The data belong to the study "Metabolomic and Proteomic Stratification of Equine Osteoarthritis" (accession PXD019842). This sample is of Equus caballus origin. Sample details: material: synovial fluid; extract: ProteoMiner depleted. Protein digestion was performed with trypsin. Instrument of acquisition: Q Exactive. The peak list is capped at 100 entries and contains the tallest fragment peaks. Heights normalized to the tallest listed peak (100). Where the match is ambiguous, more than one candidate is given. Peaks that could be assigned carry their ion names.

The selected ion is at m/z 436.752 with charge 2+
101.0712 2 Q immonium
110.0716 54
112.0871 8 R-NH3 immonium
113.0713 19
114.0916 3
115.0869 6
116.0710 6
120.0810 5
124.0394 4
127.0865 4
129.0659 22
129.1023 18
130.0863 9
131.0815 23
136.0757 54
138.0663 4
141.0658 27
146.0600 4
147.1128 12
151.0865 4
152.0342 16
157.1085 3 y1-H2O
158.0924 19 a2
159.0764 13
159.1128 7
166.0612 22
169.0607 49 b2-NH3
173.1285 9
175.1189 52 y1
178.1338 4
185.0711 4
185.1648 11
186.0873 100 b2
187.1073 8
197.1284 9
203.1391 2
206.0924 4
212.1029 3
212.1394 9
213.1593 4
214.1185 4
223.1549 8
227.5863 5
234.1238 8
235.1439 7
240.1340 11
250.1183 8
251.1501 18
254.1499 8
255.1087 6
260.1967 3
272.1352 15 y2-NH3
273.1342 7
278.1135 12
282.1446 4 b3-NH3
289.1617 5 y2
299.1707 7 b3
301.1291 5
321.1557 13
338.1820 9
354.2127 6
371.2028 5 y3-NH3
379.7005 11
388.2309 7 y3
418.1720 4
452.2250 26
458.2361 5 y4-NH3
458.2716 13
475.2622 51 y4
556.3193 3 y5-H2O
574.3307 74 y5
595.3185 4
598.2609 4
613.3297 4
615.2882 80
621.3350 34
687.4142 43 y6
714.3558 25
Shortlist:
1. GQIVSVNR - confident, 99%
Elemental formula: C36H65N13O12
Monoisotopic mass: 871.4876 Da
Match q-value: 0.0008
Taxon: Equus caballus
Measured neutral mass: 871.489 Da
Order not fixed by the main ion series: G1-Q2